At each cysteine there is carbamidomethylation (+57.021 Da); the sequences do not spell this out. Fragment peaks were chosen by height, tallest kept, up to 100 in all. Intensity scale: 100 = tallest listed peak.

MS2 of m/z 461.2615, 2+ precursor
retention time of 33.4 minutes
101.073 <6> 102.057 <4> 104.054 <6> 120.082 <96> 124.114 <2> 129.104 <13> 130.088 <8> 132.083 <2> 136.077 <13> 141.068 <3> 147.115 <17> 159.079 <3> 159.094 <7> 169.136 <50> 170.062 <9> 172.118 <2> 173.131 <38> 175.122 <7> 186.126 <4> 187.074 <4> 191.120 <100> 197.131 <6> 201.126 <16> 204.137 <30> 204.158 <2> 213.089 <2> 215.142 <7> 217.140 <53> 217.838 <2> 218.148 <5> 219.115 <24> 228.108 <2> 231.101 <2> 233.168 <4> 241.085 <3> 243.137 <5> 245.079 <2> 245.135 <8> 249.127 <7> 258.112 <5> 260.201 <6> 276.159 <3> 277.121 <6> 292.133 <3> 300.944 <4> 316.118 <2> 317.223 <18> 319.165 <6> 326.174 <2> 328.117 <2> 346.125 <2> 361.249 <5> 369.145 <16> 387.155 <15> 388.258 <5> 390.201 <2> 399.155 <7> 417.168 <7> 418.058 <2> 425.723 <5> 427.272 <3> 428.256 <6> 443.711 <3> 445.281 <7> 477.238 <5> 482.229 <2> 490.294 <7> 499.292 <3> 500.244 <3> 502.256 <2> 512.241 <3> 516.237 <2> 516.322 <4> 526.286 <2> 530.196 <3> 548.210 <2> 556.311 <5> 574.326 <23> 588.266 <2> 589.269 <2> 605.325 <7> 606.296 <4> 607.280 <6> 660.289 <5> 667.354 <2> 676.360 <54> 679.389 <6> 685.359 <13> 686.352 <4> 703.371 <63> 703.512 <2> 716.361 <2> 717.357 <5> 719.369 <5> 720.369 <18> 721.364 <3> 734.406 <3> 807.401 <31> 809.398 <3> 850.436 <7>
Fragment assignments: 147.115 [y1 +K], 317.223 [y3 +VA], 388.258 [y4 +A], 516.322 [y5 +Q], 679.389 [y6 +Y], 243.137 [b2 +EL], 129.104 [y1-H2O], 130.088 [y1-NH3], 201.126 [y2-NH3], 499.292 [y5-NH3], 588.266 [b5-NH3], 686.352 [b6-H2O], 102.057 [a1], 215.142 [a2], 101.073 [imm Q], 136.077 [imm Y]
Proposed peptide: ELYQAVAK (prob. 90%)
Elemental formula: C42H68N10O13; Calculated mass: 920.4967 Da; Mass error: +12.7 ppm; Share of listed intensity explained: 13%; Bonds covered: 5 of 7; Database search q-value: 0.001; Measured neutral mass: 920.508 Da; Order not fixed by the main ion series: E1-L2, V6-A7
Another precursor seems to contribute: AFEEQIGK, 2+, precursor 461.24. Ions: 204.137 [y2], 219.115 [b2], 445.281 [y4], 574.326 [y5], 703.371 [y6], 850.436 [y7]

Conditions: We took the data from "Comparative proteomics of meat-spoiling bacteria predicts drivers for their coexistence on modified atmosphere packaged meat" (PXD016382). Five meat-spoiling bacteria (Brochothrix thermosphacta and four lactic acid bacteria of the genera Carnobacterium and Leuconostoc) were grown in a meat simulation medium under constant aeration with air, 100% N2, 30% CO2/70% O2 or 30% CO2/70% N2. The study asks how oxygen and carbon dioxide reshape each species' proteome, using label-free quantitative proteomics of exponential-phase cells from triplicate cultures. Conditions of this sample: material: bacterial cells; medium: meat simulation medium; time: exponential growth phase. Proteins were proteolysed with trypsin. Spectra were acquired by HCD fragmentation; the instrument was Q Exactive HF-X.